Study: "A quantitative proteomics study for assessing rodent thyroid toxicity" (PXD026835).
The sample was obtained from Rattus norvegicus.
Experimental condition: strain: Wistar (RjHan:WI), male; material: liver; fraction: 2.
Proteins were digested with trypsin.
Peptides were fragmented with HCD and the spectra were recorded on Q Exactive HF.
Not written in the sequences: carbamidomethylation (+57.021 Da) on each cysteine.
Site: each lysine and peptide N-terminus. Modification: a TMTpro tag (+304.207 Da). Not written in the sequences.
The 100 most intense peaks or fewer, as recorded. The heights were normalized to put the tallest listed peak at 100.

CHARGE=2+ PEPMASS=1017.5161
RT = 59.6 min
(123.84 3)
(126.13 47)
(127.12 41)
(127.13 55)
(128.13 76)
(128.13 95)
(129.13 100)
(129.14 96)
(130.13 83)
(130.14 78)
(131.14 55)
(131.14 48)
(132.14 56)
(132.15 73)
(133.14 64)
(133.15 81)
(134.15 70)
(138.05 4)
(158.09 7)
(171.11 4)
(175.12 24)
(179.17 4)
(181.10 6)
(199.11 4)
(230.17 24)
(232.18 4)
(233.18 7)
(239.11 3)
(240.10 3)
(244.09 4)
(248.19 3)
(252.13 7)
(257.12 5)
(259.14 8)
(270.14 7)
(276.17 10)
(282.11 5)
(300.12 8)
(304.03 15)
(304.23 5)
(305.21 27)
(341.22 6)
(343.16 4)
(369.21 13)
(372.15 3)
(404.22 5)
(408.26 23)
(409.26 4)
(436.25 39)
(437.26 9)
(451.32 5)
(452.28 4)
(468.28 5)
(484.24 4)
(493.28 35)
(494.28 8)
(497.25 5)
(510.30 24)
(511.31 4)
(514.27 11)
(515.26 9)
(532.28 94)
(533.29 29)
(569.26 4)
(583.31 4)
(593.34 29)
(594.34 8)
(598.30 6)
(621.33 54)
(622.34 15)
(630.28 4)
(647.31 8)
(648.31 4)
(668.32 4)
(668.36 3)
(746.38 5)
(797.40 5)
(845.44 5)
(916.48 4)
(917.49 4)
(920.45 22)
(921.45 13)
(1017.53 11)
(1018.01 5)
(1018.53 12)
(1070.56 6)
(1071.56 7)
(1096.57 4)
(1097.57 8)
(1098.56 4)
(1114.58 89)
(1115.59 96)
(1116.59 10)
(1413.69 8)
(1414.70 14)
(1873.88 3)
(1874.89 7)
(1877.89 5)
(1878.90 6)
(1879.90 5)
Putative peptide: MGQPSDPTAVVDQQTR, 99%
Elemental formula: C78[13C]7H141N23[15N]2O30S | Theoretical neutral mass: 2033.0172 Da | Precursor error: +0.2 ppm | Bond coverage: 12 of 15 | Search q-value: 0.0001 | Precursor neutral mass: 2033.018 Da | Order not shown by the fragments: P4-D6, P7-T8
Identified fragments: 175.12 is y1 +R | 276.17 is y2 +T | 404.22 is y3 +Q | 532.28 is y4 +Q | 647.31 is y5 +D | 746.38 is y6 +V | 845.44 is y7 +V | 916.48 is y8 +A | 1114.58 is y10 +PT | 1413.69 is y13 +PSD | 436.25 is b1 +M | 493.28 is b2 +G | 621.33 is b3 +Q | 920.45 is b6 +PSD | 158.09 is y1-NH3 | 259.14 is y2-NH3 | 514.27 is y4-H2O | 515.26 is y4-NH3 | 630.28 is y5-NH3 | 1096.57 is y10-H2O | 1097.57 is y10-NH3 | 408.26 is a1 | 593.34 is a3 | 171.11 is internal AV | 181.10 is internal PT-H2O | 199.11 is internal PT | 244.09 is internal DQ | 252.13 is internal PTA-H2O | 257.12 is internal QQ | 270.14 is internal PTA | 282.11 is internal PSD-H2O | 300.12 is internal PSD | 343.16 is internal VDQ | 369.21 is internal PTAV | 372.15 is internal DQQ | 468.28 is internal PTAVV | 569.26 is internal PSDPTA | 583.31 is internal PTAVVD | 305.21 is cleaved tag | 126.13 is tag reporter | 127.12 is tag reporter | 127.13 is tag reporter | 128.13 is tag reporter | 128.13 is tag reporter | 129.13 is tag reporter | 129.14 is tag reporter | 130.13 is tag reporter | 130.14 is tag reporter | 131.14 is tag reporter | 131.14 is tag reporter | 132.14 is tag reporter | 132.15 is tag reporter | 133.14 is tag reporter | 133.15 is tag reporter | 134.15 is tag reporter | 409.26 is a1 isotope | 437.26 is b1 isotope | 494.28 is b2 isotope | 533.29 is y4 isotope | 594.34 is a3 isotope | 622.34 is b3 isotope | 648.31 is y5 isotope | 917.49 is y8 isotope | 921.45 is b6 isotope | 1115.59 is y10 isotope | 1116.59 is y10 2nd isotope